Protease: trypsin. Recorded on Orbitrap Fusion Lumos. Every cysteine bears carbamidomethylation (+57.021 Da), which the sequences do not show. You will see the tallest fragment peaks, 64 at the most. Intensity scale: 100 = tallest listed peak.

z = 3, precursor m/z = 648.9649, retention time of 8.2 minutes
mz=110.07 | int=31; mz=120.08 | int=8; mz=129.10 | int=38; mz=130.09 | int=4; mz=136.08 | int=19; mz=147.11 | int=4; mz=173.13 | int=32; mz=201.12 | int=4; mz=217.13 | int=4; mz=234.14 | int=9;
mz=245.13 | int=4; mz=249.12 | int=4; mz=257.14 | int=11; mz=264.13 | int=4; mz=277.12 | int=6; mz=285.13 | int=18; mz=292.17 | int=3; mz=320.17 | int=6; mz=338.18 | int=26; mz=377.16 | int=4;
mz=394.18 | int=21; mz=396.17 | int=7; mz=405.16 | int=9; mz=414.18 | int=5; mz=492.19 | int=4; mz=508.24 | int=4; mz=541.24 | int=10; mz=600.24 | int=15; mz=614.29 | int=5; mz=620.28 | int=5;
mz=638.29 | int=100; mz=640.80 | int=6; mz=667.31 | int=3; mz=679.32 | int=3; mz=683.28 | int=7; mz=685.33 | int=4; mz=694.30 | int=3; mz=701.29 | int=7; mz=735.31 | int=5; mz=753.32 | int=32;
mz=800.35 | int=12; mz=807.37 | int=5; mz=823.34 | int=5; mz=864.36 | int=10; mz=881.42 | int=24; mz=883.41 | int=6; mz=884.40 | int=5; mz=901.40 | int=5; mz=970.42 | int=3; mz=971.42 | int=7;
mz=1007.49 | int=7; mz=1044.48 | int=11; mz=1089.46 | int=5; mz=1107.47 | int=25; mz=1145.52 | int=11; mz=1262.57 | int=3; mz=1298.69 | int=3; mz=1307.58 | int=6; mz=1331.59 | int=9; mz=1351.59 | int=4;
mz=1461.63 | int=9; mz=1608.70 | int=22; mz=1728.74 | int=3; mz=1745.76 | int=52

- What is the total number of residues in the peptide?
  16 residues long.

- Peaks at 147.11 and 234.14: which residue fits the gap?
  For a gap of 87.03, the match is serine (S), with residue mass 87.03.

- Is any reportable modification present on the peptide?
  No modification to report.

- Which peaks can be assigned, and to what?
  147.11: y1
234.14: y2
394.18: y3
541.24: y4
638.29: y5
753.32: y6
377.16: y6(2+)
881.42: y7
1044.48: y8
1145.52: y9
1331.59: y11
201.12: b2
338.18: b3
614.29: b5
685.33: b6
800.35: b7
901.40: b8
1307.58: b11
129.10: y1-H2O
130.09: y1-NH3
620.28: y5-H2O
735.31: y6-H2O
864.36: y14-NH3(2+)
320.17: b3-H2O
694.30: b12-NH3(2+)
173.13: a2
217.13: int. PF-CO
245.13: int. PF
249.12: int. FE-CO
257.14: int. HF-CO
277.12: int. FE
285.13: int. HF
292.17: int. YK
396.17: int. HFE-H2O
405.16: int. PFC
414.18: int. HFE
492.19: int. PFCS
508.24: int. DTYK
110.07: imm H
120.08: imm F
136.08: imm Y

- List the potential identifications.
  1. TVHFEADTYKDPFCSK - confident

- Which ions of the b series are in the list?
  b2, b3, b5, b6, b7, b8 and b11.